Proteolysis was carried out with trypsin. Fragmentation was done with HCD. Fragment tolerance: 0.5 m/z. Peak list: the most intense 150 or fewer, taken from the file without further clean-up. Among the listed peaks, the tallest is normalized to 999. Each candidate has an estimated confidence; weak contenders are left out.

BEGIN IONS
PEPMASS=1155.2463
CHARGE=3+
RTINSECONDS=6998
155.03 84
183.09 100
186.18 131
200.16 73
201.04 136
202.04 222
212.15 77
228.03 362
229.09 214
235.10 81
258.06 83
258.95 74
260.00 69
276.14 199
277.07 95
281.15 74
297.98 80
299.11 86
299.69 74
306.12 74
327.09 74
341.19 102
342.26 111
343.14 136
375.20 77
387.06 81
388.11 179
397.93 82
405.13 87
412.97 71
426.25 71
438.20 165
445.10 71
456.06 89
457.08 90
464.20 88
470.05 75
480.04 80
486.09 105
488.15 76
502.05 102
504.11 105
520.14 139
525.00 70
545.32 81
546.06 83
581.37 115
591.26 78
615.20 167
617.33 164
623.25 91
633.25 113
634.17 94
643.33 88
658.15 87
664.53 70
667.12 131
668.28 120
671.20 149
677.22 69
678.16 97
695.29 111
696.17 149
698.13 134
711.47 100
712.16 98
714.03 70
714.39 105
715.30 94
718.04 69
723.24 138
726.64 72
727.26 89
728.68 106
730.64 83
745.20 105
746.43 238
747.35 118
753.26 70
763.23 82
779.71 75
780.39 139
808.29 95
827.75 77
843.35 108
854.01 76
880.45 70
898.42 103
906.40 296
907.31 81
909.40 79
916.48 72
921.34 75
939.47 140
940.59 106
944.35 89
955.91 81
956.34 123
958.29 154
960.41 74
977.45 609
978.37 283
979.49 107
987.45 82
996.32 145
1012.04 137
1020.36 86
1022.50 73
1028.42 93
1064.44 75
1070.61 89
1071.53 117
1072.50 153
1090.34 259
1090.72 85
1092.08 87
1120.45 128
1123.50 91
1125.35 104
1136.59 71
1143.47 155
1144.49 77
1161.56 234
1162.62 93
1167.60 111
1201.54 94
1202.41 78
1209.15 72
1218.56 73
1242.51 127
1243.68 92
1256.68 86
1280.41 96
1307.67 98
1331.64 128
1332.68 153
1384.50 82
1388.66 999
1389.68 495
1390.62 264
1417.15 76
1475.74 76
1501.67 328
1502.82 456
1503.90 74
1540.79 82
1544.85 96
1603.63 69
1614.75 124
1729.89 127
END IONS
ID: LDLNSDGQLDFQEFLNLIGGLAIAC[+57.0215]HESFVK
How sure: 0.98
Monoisotopic mass: 3462.7130 Da
Bonds covered: 14 of 30
Precursor neutral mass: 3462.717 Da
Fragment ions: y(13) (1388.66), y(8) (977.45), y(13) 13C (1389.68), y(2)-H2O (228.03), y(14) (1501.67), y(7) (906.40), y(8) 13C (978.37), y(6) (746.43), y(10) (1161.56), b(4)-H2O (438.20), y(9)-H2O (1072.50), y(12) (1331.64), y(15) (1614.75), y(6) 13C (747.35), b(10) (1071.53), y(10)^2 (581.37), b(3) (342.26), b(8) (843.35), b(11)-NH3 (1201.54), y(10) 13C (1162.62), y(20)^2 (1123.50), y(7) 13C (907.31), y(5)-H2O (591.26), b(11)-NH3 13C (1202.41), y(3)-H2O (375.20), b(13) (1475.74), y(17)^2 (921.34), y(8)-NH3 (960.41), b(11) (1218.56), b(16)-H2O^2 (916.48)